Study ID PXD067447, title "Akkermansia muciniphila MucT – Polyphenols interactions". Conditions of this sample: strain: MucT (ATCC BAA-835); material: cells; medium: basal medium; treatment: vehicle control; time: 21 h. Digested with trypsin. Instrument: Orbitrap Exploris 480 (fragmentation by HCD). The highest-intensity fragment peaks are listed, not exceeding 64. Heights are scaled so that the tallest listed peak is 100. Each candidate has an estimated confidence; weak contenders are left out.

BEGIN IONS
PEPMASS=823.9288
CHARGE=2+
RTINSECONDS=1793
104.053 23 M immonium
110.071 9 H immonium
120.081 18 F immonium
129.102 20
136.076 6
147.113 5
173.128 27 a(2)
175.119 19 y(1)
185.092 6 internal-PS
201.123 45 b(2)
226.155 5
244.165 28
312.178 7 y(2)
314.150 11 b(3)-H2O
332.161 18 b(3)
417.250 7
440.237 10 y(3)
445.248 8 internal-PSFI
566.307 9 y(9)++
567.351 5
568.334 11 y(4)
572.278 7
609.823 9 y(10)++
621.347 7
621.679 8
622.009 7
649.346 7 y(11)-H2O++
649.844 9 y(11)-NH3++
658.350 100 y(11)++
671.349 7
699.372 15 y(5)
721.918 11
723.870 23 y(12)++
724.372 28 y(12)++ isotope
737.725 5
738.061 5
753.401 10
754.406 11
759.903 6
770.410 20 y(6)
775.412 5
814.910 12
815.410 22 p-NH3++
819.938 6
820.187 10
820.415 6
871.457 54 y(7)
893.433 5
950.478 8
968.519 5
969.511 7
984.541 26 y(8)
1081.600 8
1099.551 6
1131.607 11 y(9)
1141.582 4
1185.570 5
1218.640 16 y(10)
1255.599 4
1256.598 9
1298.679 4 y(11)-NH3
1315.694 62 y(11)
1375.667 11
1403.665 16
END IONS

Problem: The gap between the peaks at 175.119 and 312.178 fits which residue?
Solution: They sit 137.059 apart, and that matches histidine (H) (residue mass 137.059).

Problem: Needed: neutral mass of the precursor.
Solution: 1645.843 Da, found by subtracting 1.00728 from the m/z and multiplying the difference by 2.

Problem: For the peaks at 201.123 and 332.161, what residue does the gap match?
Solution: The match is methionine (M): gap 131.038, residue mass 131.040.

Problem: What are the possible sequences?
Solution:
#1 SLMPSFITAMKQHR [0.99]

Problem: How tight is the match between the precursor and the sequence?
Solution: The error is -0.1 ppm relative to the theoretical m/z of 823.9289.

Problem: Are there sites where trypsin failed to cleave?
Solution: Count: 1. Location: after K11.

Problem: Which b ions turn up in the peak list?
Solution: b2 and b3.